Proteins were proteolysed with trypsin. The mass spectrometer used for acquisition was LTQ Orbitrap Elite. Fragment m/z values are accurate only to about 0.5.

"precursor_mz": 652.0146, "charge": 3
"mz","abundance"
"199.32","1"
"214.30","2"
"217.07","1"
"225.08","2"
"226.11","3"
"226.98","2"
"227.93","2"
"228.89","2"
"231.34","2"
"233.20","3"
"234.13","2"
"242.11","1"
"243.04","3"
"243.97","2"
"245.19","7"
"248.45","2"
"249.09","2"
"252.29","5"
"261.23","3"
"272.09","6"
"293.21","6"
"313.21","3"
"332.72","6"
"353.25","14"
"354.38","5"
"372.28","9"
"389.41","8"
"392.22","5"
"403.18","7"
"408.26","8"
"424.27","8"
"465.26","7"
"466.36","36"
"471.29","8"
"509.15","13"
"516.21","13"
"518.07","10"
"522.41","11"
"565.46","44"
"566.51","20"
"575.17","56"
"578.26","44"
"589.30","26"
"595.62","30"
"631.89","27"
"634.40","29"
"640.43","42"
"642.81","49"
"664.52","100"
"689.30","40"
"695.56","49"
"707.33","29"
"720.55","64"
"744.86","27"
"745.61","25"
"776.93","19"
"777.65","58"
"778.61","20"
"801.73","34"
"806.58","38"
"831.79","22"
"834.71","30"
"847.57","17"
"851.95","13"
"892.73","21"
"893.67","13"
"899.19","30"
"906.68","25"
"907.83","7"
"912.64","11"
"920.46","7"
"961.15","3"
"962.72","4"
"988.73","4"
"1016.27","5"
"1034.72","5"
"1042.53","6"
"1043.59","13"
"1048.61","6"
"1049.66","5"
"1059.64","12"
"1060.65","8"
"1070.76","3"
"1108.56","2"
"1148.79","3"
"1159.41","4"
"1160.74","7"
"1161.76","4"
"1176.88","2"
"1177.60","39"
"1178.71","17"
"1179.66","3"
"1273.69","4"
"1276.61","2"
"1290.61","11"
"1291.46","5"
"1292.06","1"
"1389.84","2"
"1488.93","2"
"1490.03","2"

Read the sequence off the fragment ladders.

Since the precursor at m/z 652.0146 has charge 3+, its neutral mass is 1953.022 Da.

The y-ion series, read from the C-terminus, with a start of 19.018 (water plus a proton):
y 252.29: +233.27 = an open gap
y 353.25: +100.96 = T
y 466.36: +113.11 = L/I
y 565.46: +99.10 = V
y 664.52: +99.06 = V
y 777.65: +113.13 = L/I
y 906.68: +129.03 = E
y 1034.72: +128.04 = K/Q
y 1148.79: +114.07 = N
y 1490.03: +341.24 = an open gap
Going from the last y ion to the whole peptide (MH+): 464.00 = an open gap

Take a proton (1.007) as the start and read the b series from the N-terminus:
b2 293.21: +292.20 = possibly E + Y (order not shown)
b3 408.26: +115.05 = D
b4 465.26: +57.00 = G
b5 578.26: +113.00 = L/I
b6 707.33: +129.07 = E
b7 806.58: +99.25 = V
b8 920.46: +113.88 = N
b9 1048.61: +128.15 = K/Q
b10 1177.60: +128.99 = E
b11 1290.61: +113.01 = L/I
b12 1389.84: +99.23 = V

From these steps alone: [gap 292.20]DGLEVN(K/Q)ELVVLT[gap 233.27]. Leu and Ile weigh the same, so both are written L.

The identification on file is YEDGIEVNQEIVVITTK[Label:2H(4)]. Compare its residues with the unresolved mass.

292.20 Da is YE, whose residues add up to 292.106.
233.27 Da is TK[Label:2H(4)], whose residues add up to 233.168.
Peptide mass: 1953.024 Da (calculated).

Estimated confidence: almost certain, 99%
Identified fragments: 252.29 y2, 293.21 b2, 353.25 y3, 354.38 y3 iso1, 389.41 y7++, 408.26 b3, 465.26 b4, 466.36 y4, 518.07 y9++, 565.46 y5, 566.51 y5 iso1, 575.17 y10++, 578.26 b5, 589.30 b10++, 664.52 y6, 689.30 y12++ or b6-H2O, 695.56 b12++, 707.33 b6, 744.86 b13++, 777.65 y7, 778.61 y7 iso1, 801.73 b14++, 806.58 b7, 831.79 y15++, 851.95 b15++, 906.68 y8, 907.83 y8 iso1, 920.46 b8, 1034.72 y9, 1048.61 b9, 1049.66 b9 iso1, 1148.79 y10, 1177.60 b10, 1178.71 b10 iso1, 1290.61 b11, 1291.46 b11 iso1, 1389.84 b12, 1490.03 y13